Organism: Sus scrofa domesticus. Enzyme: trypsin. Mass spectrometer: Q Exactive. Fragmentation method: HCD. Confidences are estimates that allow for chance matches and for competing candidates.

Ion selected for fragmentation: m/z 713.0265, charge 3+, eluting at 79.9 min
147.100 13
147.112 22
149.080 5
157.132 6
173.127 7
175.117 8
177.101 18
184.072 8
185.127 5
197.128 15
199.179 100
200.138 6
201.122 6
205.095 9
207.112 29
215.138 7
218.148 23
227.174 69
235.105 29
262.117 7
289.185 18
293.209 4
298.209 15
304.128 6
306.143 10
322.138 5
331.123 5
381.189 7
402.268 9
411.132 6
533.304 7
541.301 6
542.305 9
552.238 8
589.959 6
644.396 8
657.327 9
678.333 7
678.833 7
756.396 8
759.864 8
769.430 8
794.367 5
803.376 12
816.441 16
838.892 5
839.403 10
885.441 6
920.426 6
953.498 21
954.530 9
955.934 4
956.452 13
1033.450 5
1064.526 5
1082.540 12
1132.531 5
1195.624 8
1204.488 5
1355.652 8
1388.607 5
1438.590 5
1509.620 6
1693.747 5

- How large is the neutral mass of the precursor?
  2136.058 Da, the result of (m/z minus 1.00728) times 3.

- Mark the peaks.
  147.112 y1+, 157.132 internal-LA-CO, 185.127 internal-LA, 199.179 a2+, 200.138 y2-H2O+, 201.122 y2-NH3+, 207.112 internal-AY-CO, 218.148 y2+, 227.174 b2+, 235.105 internal-AY, 289.185 y3+, 298.209 b3+, 304.128 internal-YAS-H2O, 306.143 internal-AYA, 322.138 internal-YAS, 402.268 y4+, 411.132 internal-SYC(cam), 644.396 y6+, 678.333 y12++, 678.833 y12++ M+1, 759.864 y13++, 794.367 y14-H2O++, 803.376 y14++, 816.441 y8+, 838.892 y15++, 920.426 y16++, 953.498 y9+, 1064.526 y10-H2O+, 1082.540 y10+, 1195.624 y11+, 1355.652 y12+

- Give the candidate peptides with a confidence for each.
  LLAYASYC(cam)IEHGDLELAAK
Conf.: 99%

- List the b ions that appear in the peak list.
  b2 and b3.

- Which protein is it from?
  MICOS complex subunit MIC60 (A0A481C5P1), residues 690 to 708 (other genes whose proteins hold it: 14).

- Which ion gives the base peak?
  The ion a2+ gives the peak at m/z 199.179; it corresponds to the first 2 residues (LL), charge 1+, minus CO.